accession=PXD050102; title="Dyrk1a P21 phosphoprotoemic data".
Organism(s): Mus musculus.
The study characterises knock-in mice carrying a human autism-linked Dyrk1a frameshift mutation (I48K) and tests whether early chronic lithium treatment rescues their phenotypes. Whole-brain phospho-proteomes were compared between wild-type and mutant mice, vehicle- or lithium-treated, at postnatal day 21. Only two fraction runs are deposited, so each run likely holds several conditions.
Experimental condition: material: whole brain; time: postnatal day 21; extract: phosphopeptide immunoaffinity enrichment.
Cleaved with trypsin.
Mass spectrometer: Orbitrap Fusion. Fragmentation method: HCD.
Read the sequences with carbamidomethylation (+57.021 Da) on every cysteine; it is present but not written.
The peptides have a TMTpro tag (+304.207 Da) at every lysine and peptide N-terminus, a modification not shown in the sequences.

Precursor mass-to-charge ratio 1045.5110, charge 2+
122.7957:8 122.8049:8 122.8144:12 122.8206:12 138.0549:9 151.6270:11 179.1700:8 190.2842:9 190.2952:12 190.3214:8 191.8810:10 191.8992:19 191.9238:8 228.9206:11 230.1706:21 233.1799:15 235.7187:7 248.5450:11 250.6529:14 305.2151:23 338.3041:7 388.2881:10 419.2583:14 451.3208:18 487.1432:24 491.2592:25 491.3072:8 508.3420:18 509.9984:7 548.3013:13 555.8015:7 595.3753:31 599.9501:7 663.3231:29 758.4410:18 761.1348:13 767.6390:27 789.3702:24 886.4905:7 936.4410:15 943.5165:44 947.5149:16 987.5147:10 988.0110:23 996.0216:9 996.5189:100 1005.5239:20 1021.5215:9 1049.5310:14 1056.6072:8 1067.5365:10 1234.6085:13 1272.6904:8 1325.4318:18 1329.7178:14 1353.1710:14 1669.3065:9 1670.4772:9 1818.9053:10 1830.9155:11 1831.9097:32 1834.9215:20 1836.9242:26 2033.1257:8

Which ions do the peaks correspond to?
- intact tag, 305.2151
- b1, 419.2583
- y1, 451.3208
- y2, 508.3420
- b2, 548.3013
- y3, 595.3753
- b3, 663.3231
- y4, 758.4410
- b5-H3PO4, 789.3702
- y5, 886.4905
- b6-H3PO4, 936.4410
- y6, 943.5165
- prec-H3PO4²⁺, 996.5189
- b7-H3PO4, 1049.5310
- y7, 1056.6072
- b9-H3PO4, 1234.6085
- y9-H3PO4, 1272.6904
- y10-H3PO4, 1329.7178

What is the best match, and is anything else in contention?
NEDGS(ph)FIGQYSGK [99%]